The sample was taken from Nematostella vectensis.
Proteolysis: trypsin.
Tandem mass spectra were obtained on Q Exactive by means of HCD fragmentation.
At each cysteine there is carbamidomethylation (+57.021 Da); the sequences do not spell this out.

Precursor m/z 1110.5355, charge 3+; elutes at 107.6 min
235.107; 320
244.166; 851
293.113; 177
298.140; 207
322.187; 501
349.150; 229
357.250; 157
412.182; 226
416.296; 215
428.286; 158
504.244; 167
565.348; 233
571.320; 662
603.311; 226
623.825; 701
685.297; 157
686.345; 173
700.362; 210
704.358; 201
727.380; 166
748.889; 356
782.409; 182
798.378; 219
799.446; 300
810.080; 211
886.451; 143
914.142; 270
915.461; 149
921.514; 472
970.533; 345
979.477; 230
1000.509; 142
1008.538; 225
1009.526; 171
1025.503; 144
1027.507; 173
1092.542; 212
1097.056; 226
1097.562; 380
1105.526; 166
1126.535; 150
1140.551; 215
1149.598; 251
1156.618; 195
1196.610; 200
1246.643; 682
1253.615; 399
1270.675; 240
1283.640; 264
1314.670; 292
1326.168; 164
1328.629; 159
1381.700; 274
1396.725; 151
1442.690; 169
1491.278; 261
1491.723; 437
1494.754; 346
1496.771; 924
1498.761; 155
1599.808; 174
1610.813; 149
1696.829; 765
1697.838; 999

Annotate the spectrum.
244.166 y2, 357.250 y3, 428.286 y4, 565.348 y5, 970.533 y8, 1270.675 y11, 700.362 y12++, 1496.771 y13, 748.889 y13++, 1610.813 y14, 1697.838 y15, 1092.542 y20++, 235.107 b2, 349.150 b3, 1381.700 y12-H2O, 298.140 int(PAE), 322.187 int(LHA), 412.182 int(NPAE), 685.297 int(PAENCI)

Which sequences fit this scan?
SFNPAENCILLNTSASNPENSVYELHAIPK
Confidence: 0.99